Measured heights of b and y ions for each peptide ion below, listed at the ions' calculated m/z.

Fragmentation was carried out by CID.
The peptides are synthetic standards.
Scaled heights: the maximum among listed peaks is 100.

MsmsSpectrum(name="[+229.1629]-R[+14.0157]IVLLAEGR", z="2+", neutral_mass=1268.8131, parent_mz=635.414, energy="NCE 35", mz_array=np.array([232.140,361.183,363.265,400.287,419.807,432.220,455.326,513.371,519.847,545.304,548.358,612.439,658.388,725.523,757.457,838.608,870.541,909.645,1038.687,1095.709]), intensity_array=np.array([53.0,1.0,2.0,11.0,3.0,4.0,7.0,3.0,19.0,2.0,17.0,11.0,3.0,7.0,13.0,9.0,29.0,13.0,100.0,20.0]), label=["y2","y3","b4^2+","b1","b5^2+","y4","b6^2+","b2","b7^2+","y5","b8^2+","b3","y6","b4","y7","b5","y8","b6","b7","b8"])

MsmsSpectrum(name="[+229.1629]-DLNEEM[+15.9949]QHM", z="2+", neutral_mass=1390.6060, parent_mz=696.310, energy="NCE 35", mz_array=np.array([287.117,345.197,415.176,458.281,562.211,572.324,621.785,701.367,830.409,977.445,1047.423,1105.503]), intensity_array=np.array([30.0,15.0,5.0,10.0,10.0,15.0,100.0,20.0,50.0,30.0,10.0,75.0]), label=["y2","b1","y3","b2","y4","b3","b8^2+","b4","b5","b6","y8","b7"])

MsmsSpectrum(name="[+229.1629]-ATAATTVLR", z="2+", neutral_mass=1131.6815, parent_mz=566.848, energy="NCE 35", mz_array=np.array([175.119,288.203,301.207,366.224,387.271,402.255,473.292,488.319,544.329,589.367,645.377,660.404,731.441,746.425,832.489,845.493,958.577]), intensity_array=np.array([27.0,7.0,30.0,2.0,5.0,18.0,21.0,7.0,100.0,10.0,19.0,19.0,28.0,42.0,59.0,50.0,47.0]), label=["y1","y2","b1","y7^2+","y3","b2","b3","y4","b4","y5","b5","y6","y7","b6","y8","b7","b8"])

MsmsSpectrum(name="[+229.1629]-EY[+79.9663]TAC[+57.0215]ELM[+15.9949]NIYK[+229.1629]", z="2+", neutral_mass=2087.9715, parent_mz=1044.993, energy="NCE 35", mz_array=np.array([359.213,376.276,539.339,578.318,602.242,652.423,693.852,703.290,744.375,766.466,774.327,865.890,913.501,934.358,1026.586,1063.401,1155.628,1176.485,1315.659,1323.520,1386.696,1437.563,1487.744,1550.647,1713.710,1730.773]), intensity_array=np.array([16.0,58.0,100.0,2.0,15.0,35.0,4.0,16.0,4.0,58.0,31.0,2.0,37.0,41.0,74.0,53.0,25.0,73.0,23.0,36.0,16.0,20.0,27.0,56.0,39.0,8.0]), label=["b1","y1","y2","y7^2+","b2","y3","y9^2+","b3","y10^2+","y4","b4","y11^2+","y5","b5","y6","b6","y7","b7","y8","b8","y9","b9","y10","b10","b11","y11"])

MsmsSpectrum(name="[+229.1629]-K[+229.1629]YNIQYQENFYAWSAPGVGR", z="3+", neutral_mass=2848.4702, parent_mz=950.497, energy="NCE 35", mz_array=np.array([375.749,388.230,432.771,450.738,485.283,489.313,532.270,553.342,556.320,587.428,634.874,643.352,698.903,750.491,763.424,791.376,820.446,829.432,864.534,872.908,893.980,900.469,975.512,977.618,993.479,1011.030,1063.532,1104.070,1105.677,1132.032,1147.586,1183.104,1210.600,1260.142,1268.740,1309.676,1324.643,1338.187,1396.799,1453.686,1525.842,1581.745,1639.884,1744.808,1786.953,1872.866]), intensity_array=np.array([3.0,2.0,13.0,1.0,40.0,9.0,1.0,43.0,19.0,6.0,28.0,48.0,43.0,4.0,51.0,4.0,52.0,54.0,12.0,3.0,57.0,57.0,61.0,11.0,2.0,100.0,48.0,15.0,21.0,1.0,29.0,24.0,17.0,3.0,10.0,11.0,18.0,6.0,5.0,11.0,4.0,5.0,1.0,6.0,1.0,1.0]), label=["b2^2+","y4","b3^2+","y9^2+","y5","b4^2+","y10^2+","b5^2+","y6","b1","b6^2+","y7","b7^2+","b2","b8^2+","y14^2+","b9^2+","y8","b3","y15^2+","b10^2+","y9","b11^2+","b4","y17^2+","b12^2+","y10","b13^2+","b5","y19^2+","b14^2+","b15^2+","y11","b17^2+","b6","b18^2+","y12","b19^2+","b7","y13","b8","y14","b9","y15","b10","y16"])

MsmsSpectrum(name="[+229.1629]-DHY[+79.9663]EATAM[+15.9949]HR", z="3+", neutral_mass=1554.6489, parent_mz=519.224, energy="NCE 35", mz_array=np.array([175.119,230.110,241.632,265.629,312.178,316.153,345.197,351.671,363.147,416.193,427.668,459.213,463.186,482.256,513.710,530.250,537.707,549.229,606.237,622.746,631.298,691.276,702.335,725.286,831.378,854.328,925.365,1074.407,1097.450,1244.486]), intensity_array=np.array([14.0,5.0,8.0,2.0,13.0,10.0,14.0,9.0,30.0,5.0,90.0,24.0,98.0,44.0,100.0,27.0,11.0,11.0,13.0,8.0,39.0,17.0,30.0,5.0,10.0,8.0,7.0,2.0,1.0,2.0]), label=["y1","y3^2+","b2^2+","y4^2+","y2","y5^2+","b1","y6^2+","b3^2+","y7^2+","b4^2+","y3","b5^2+","b2","b6^2+","y4","y8^2+","b7^2+","y9^2+","b8^2+","y5","b9^2+","y6","b3","y7","b4","b5","y8","b7","b8"])

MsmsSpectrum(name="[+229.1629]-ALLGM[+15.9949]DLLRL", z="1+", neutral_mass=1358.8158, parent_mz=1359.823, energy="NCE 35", mz_array=np.array([401.287,414.291,514.371,527.375,584.397,629.398,731.432,776.433,833.455,846.459,946.539,959.543,1059.623,1072.627,1228.729]), intensity_array=np.array([6.0,3.0,100.0,5.0,4.0,12.0,3.0,2.0,7.0,22.0,5.0,8.0,6.0,27.0,68.0]), label=["y3","b2","y4","b3","b4","y5","b5","y6","y7","b6","y8","b7","y9","b8","b9"])

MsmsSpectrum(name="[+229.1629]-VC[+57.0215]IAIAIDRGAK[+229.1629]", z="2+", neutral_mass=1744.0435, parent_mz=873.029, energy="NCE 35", mz_array=np.array([376.276,444.777,447.313,480.295,489.269,504.334,572.356,602.353,628.898,649.876,660.435,673.390,685.395,708.913,775.462,786.474,888.546,1072.668,1085.623,1143.705,1256.789,1369.782,1416.819]), intensity_array=np.array([100.0,10.0,2.0,4.0,41.0,3.0,23.0,41.0,9.0,2.0,4.0,63.0,40.0,3.0,3.0,4.0,4.0,79.0,2.0,81.0,50.0,34.0,7.0]), label=["y1","y6^2+","y2","y7^2+","b2","y3","y9^2+","b3","y10^2+","b10^2+","y4","b4","b11^2+","y11^2+","y5","b5","y6","y8","b8","y9","y10","b11","y11"])

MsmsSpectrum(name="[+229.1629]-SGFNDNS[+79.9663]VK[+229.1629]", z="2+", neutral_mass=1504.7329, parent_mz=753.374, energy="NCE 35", mz_array=np.array([317.202,374.224,376.276,436.210,475.344,493.231,521.292,566.766,595.276,635.335,642.343,756.385,864.405,871.412,985.455,1031.403,1130.472,1132.524,1189.545]), intensity_array=np.array([19.0,8.0,84.0,3.0,100.0,14.0,23.0,8.0,4.0,34.0,13.0,3.0,17.0,9.0,7.0,9.0,4.0,5.0,6.0]), label=["b1","b2","y1","y5^2+","y2","y6^2+","b3","y7^2+","y8^2+","b4","y3","y4","b6","y5","y6","b7","b8","y7","y8"])

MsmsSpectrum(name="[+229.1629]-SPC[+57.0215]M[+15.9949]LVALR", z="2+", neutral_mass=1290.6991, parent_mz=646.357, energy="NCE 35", mz_array=np.array([229.658,286.200,288.203,317.202,359.240,414.255,439.733,458.309,488.259,571.393,574.286,718.428,721.321,834.405,878.459,933.474,975.511,1004.511,1117.595]), intensity_array=np.array([5.7,4.6,10.3,87.4,12.6,9.2,5.7,11.5,23.0,86.2,21.8,9.2,18.4,25.3,3.4,36.8,100.0,33.3,47.1]), label=["y4^2+","y5^2+","y2","b1","y3","b2","y7^2+","y4","y8^2+","y5","b3","y6","b4","b5","y7","b6","y8","b7","b8"])

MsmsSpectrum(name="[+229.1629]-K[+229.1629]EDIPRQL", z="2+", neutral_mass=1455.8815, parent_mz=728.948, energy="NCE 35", mz_array=np.array([416.262,472.794,513.314,587.428,599.371,626.398,663.401,716.471,741.425,831.498,870.468,944.582]), intensity_array=np.array([9.0,2.0,17.0,5.0,16.0,85.0,9.0,7.0,5.0,100.0,2.0,10.0]), label=["y3","b4^2+","y4","b1","b6^2+","y5","b7^2+","b2","y6","b3","y7","b4"])